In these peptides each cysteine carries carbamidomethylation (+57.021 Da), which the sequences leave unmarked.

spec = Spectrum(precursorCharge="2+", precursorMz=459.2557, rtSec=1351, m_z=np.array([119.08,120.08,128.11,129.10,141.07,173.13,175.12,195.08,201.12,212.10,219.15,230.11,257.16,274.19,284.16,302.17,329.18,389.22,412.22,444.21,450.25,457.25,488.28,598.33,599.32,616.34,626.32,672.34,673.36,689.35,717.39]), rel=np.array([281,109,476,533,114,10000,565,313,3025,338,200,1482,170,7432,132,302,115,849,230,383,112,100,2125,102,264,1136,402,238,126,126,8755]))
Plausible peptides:
* TVTQVDVR | 99%
Modifications: none | Chemical formula: C38H68N12O14 | Calculated monoisotopic mass: 916.4978 Da | Protein: Epidermal growth factor receptor kinase substrate 8 (EPS8, Q12929) | Taxon: Homo sapiens
Ion assignments: a(2)+ = 173.13; y(1)+ = 175.12; b(2)+ = 201.12; int. TQ-H2O = 212.10; int. TQ = 230.11; y(2)-NH3+ = 257.16; y(2)+ = 274.19; b(3)-H2O+ = 284.16; b(3)+ = 302.17; int. VTQ = 329.18; y(3)+ = 389.22; b(4)-H2O+ = 412.22; int. TQVD = 444.21; parent-H2O++ = 450.25; y(4)+ = 488.28; y(5)-H2O+ = 598.33; y(5)+ = 616.34; b(6)-H2O+ = 626.32; y(6)+ = 717.39

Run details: organism=Homo sapiens. The peptide ions were fragmented by HCD.